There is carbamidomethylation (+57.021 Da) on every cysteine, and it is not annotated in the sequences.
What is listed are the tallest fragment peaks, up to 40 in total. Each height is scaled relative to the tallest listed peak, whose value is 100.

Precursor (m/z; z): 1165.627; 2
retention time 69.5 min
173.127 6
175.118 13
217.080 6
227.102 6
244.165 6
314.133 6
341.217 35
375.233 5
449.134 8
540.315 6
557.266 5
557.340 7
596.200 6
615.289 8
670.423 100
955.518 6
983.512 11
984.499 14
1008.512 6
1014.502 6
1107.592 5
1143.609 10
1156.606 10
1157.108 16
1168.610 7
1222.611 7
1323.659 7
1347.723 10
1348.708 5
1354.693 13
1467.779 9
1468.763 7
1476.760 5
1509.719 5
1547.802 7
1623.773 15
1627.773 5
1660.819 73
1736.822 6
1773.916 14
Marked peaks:
y1 +R	175.118
y5	557.340
y6 +L	670.423
y13	1347.723
y14 +E	1476.760
y15 +A	1547.802
b5	557.266
b9	983.512
b16	1660.819
y5-NH3	540.315
a9	955.518
parent-H2O++	1156.606
parent-NH3++	1157.108
Best hit: AAREELLAEFGSGTLDLPALTR
How sure: 0.90
Elemental formula: C102H168N28O34; Calculated mass: 2329.2278 Da; Bond coverage: 7 of 21; Organism: Homo sapiens

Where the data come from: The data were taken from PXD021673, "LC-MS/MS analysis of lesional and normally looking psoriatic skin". Species sampled: Homo sapiens. Punch biopsies homogenised in liquid nitrogen, SDC lysis with TCEP/chloroacetamide, trypsin digestion, SDB-RPS StageTip cleanup; nano-LC on C18 column (55 min gradient), Q Exactive Plus DDA with HCD, label-free MaxQuant quantification. Experimental condition: material: healthy skin; clinical group: healthy volunteer. Cleaved with trypsin. Peptides were fragmented with HCD.